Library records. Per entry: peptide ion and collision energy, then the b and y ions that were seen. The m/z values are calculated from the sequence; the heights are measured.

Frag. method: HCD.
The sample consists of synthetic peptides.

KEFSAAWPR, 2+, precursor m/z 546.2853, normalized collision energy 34
- [175.119,102] = y1
- [258.145,121] = b2
- [272.172,219] = y2
- [282.145,3] = b5++
- [344.182,3] = y6++
- [405.213,79] = b3
- [417.716,4] = y7++
- [458.251,121] = y3
- [492.245,17] = b4
- [529.288,200] = y4
- [600.325,215] = y5
- [634.320,22] = b6
- [687.357,489] = y6
- [820.399,21] = b7
- [834.426,1000] = y7
- [963.468,659] = y8

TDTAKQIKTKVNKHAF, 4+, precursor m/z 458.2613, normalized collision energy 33
- [166.086,627] = y1
- [217.082,776] = b2
- [237.123,375] = y2
- [308.664,12] = y5++
- [318.130,72] = b3
- [358.198,43] = y6++
- [374.182,393] = y3
- [389.167,30] = b4
- [395.908,17] = y10+++
- [422.245,94] = y7++
- [443.753,22] = b8++
- [472.769,193] = y8++
- [481.293,310] = y12+++
- [486.288,71] = b13+++
- [502.277,73] = y4
- [504.972,353] = y13+++
- [531.974,44] = b14+++
- [536.817,224] = y9++
- [538.654,1000] = y14+++
- [555.653,121] = b15+++
- [558.325,19] = b10++
- [576.997,696] = y15+++
- [593.359,203] = y10++
- [616.320,170] = y5
- [645.320,65] = b6
- [657.388,277] = y11++
- [715.389,204] = y6
- [721.436,239] = y12++
- [728.928,50] = b13++
- [756.954,139] = y13++
- [758.404,32] = b7
- [797.457,22] = b14++
- [843.484,82] = y7
- [886.499,24] = b8
- [944.531,118] = y8
- [1072.626,39] = y9

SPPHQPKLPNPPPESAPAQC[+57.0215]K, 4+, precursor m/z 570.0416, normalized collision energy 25
- [147.113,41] = y1
- [185.092,43] = b2
- [302.150,815] = y5++
- [337.668,71] = y6++
- [398.552,84] = b11+++
- [419.204,36] = b4
- [430.903,134] = b12+++
- [435.202,38] = y3
- [463.254,38] = b13+++
- [506.239,111] = y4
- [535.279,43] = b15+++
- [542.758,84] = y10++
- [547.262,54] = b5
- [548.799,513] = b10++
- [591.285,107] = y11++
- [597.325,134] = b11++
- [603.292,1000] = y5
- [645.851,132] = b12++
- [698.358,44] = y19+++
- [758.899,221] = b14++
- [761.361,149] = y7
- [802.415,278] = b15++
- [837.934,216] = b16++
- [987.456,95] = y9
- [1096.590,43] = b10

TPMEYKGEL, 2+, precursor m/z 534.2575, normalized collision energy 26
- [132.102,99] = y1
- [199.108,175] = b2
- [330.148,34] = b3
- [435.207,88] = y7++
- [446.261,44] = y4
- [459.191,66] = b4
- [468.710,96] = b8++
- [483.734,1000] = y8++
- [609.324,162] = y5
- [622.254,17] = b5
- [738.367,241] = y6
- [750.349,18] = b6
- [807.371,18] = b7
- [869.407,390] = y7
- [936.413,79] = b8
- [966.460,67] = y8

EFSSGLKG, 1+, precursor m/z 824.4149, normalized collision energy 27
- [204.134,1000] = y2
- [277.118,158] = b2
- [317.218,254] = y3
- [364.150,98] = b3
- [374.240,551] = y4
- [451.182,38] = b4
- [461.272,676] = y5
- [508.204,706] = b5
- [548.304,788] = y6
- [621.288,912] = b6
- [695.372,349] = y7
- [749.383,287] = b7

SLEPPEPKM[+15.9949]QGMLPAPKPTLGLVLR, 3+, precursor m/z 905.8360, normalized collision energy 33
- [175.119,147] = y1
- [201.123,332] = b2
- [330.166,141] = b3
- [427.219,73] = b4
- [434.784,138] = y8++
- [498.832,78] = y9++
- [547.358,274] = y10++
- [557.377,58] = y5
- [605.792,61] = b11++
- [631.403,476] = y12++
- [653.314,76] = b6
- [687.945,75] = y13++
- [771.509,59] = y7
- [868.561,1000] = y8
- [1032.097,247] = y19++
- [1093.709,565] = y10
- [1145.145,117] = y21++
- [1164.746,110] = y11
- [1193.671,201] = y22++
- [1261.799,668] = y12

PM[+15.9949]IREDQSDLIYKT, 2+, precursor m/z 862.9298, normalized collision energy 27
- [245.095,30] = b2
- [248.160,527] = y2
- [358.180,13] = b3
- [411.224,502] = y3
- [443.708,15] = b7++
- [487.224,16] = b8++
- [514.281,18] = b4
- [524.308,90] = y4
- [544.737,840] = b9++
- [601.280,1000] = b10++
- [637.392,132] = y5
- [643.323,16] = b5
- [657.822,362] = b11++
- [739.353,185] = b12++
- [740.886,17] = y12++
- [752.419,15] = y6
- [758.350,145] = b6
- [803.401,238] = b13++
- [814.403,10] = y13++
- [839.451,12] = y7
- [886.409,39] = b7
- [967.509,65] = y8
- [973.441,27] = b8
- [1088.468,315] = b9
- [1201.552,344] = b10
- [1314.636,803] = b11
- [1477.699,351] = b12

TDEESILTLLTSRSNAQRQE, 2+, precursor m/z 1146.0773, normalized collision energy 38
- [148.060,32] = y1
- [217.082,538] = b2
- [276.119,60] = y2
- [346.124,685] = b3
- [432.220,158] = y3
- [475.167,274] = b4
- [560.279,89] = y4
- [562.199,290] = b5
- [588.789,43] = y10++
- [631.316,141] = y5
- [645.331,73] = y11++
- [675.283,122] = b6
- [701.873,114] = y12++
- [745.359,103] = y6
- [752.397,98] = y13++
- [788.367,30] = b7
- [808.939,101] = y14++
- [832.391,228] = y7
- [865.481,86] = y15++
- [889.415,30] = b8
- [908.997,491] = y16++
- [973.519,348] = y17++
- [1008.521,130] = b18++
- [1038.040,1000] = y18++
- [1072.551,126] = b19++
- [1075.524,38] = y9
- [1095.553,31] = y19++
- [1176.572,57] = y10
- [1289.656,61] = y11
- [1402.740,27] = y12
- [1459.764,41] = b13
- [1503.787,38] = y13
- [1616.871,32] = y14
- [1660.839,41] = b15

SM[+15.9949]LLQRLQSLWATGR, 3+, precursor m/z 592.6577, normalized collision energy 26
- [175.119,8] = y1
- [232.140,20] = y2
- [235.075,306] = b2
- [295.656,52] = y5++
- [333.188,62] = y3
- [348.159,192] = b3
- [352.198,21] = y6++
- [373.205,58] = b6++
- [395.714,5] = y7++
- [404.225,191] = y4
- [429.747,22] = b7++
- [459.743,4] = y8++
- [461.243,72] = b4
- [493.776,88] = b8++
- [537.292,106] = b9++
- [589.301,17] = b5
- [590.305,381] = y5
- [593.834,45] = b10++
- [594.336,168] = y10++
- [658.365,364] = y11++
- [686.874,31] = b11++
- [703.389,57] = y6
- [714.907,480] = y12++
- [722.392,11] = b12++
- [745.403,26] = b6
- [771.449,1000] = y13++
- [790.421,165] = y7
- [858.487,31] = b7
- [918.479,35] = y8
- [986.545,14] = b8
- [1031.563,11] = y9
- [1073.577,25] = b9
- [1186.661,41] = b10
- [1187.664,21] = y10

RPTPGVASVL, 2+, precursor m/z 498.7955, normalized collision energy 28
- [132.102,253] = y1
- [231.170,199] = y2
- [254.161,69] = b2
- [304.679,161] = b6++
- [318.202,17] = y3
- [340.198,142] = b7++
- [355.209,66] = b3
- [383.714,213] = b8++
- [389.239,8] = y4
- [433.248,12] = b9++
- [509.283,155] = b5
- [608.352,385] = b6
- [642.382,26] = y7
- [679.389,409] = b7
- [766.421,1000] = b8
- [865.489,496] = b9

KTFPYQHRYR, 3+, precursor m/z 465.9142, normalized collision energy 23
- [175.119,10] = y1
- [230.150,22] = b2
- [377.218,12] = b3
- [380.204,3] = y5++
- [461.736,11] = y6++
- [510.262,234] = y7++
- [583.796,458] = y8++
- [611.312,7] = b9++
- [631.342,3] = y4
- [634.320,1000] = y9++